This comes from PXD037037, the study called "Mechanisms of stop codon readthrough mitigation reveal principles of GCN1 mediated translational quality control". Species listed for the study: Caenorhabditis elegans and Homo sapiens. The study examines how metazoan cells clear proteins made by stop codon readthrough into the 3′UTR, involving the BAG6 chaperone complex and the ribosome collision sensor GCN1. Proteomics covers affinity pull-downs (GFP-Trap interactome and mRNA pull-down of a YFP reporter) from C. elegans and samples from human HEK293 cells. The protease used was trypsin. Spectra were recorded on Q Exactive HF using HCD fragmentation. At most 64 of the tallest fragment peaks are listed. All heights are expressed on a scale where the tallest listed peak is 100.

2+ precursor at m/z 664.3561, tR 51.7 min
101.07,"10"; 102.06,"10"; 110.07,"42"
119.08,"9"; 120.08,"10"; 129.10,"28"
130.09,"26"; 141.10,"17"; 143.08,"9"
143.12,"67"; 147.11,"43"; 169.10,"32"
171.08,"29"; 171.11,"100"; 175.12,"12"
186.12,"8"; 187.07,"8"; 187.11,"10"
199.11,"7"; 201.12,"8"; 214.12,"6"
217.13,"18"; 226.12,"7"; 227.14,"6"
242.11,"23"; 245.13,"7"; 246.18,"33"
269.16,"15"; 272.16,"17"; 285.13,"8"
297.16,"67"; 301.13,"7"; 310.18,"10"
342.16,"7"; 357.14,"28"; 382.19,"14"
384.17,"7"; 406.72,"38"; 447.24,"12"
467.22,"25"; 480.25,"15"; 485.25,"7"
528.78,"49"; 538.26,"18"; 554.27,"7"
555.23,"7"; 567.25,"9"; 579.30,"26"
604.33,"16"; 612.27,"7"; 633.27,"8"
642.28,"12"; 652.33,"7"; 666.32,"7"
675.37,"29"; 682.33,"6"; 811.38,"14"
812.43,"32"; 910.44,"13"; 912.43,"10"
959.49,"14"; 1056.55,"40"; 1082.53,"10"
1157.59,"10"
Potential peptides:
#1 AVTPFHATQEVK, high
Formula: C60H94N16O18
Calculated mass: 1326.6932 Da
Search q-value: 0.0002
Taxon: Caenorhabditis elegans
Assigned peaks:
101.07,"10" immonium Q; 102.06,"10" immonium E; 110.07,"42" immonium H
119.08,"9" n/a; 120.08,"10" immonium F; 129.10,"28" y1-H2O
130.09,"26" y1-NH3; 141.10,"17" n/a; 143.08,"9" n/a
143.12,"67" a2; 147.11,"43" y1; 169.10,"32" n/a
171.08,"29" n/a; 171.11,"100" b2; 175.12,"12" n/a
186.12,"8" n/a; 187.07,"8" n/a; 187.11,"10" n/a
199.11,"7" int. TP; 201.12,"8" int. VT; 214.12,"6" n/a
217.13,"18" int. PF-CO; 226.12,"7" n/a; 227.14,"6" n/a
242.11,"23" n/a; 245.13,"7" int. PF; 246.18,"33" y2
269.16,"15" n/a; 272.16,"17" b3; 285.13,"8" int. FH
297.16,"67" n/a; 301.13,"7" n/a; 310.18,"10" n/a
342.16,"7" n/a; 357.14,"28" n/a; 382.19,"14" int. PFH
384.17,"7" n/a; 406.72,"38" y7^2; 447.24,"12" n/a
467.22,"25" n/a; 480.25,"15" y8^2; 485.25,"7" n/a
528.78,"49" y9^2; 538.26,"18" n/a; 554.27,"7" int. PFHAT
555.23,"7" n/a; 567.25,"9" n/a; 579.30,"26" y10^2
604.33,"16" y5; 612.27,"7" n/a; 633.27,"8" n/a
642.28,"12" n/a; 652.33,"7" n/a; 666.32,"7" n/a
675.37,"29" y6; 682.33,"6" int. PFHATQ; 811.38,"14" n/a
812.43,"32" y7; 910.44,"13" n/a; 912.43,"10" n/a
959.49,"14" y8; 1056.55,"40" y9; 1082.53,"10" b10
1157.59,"10" y10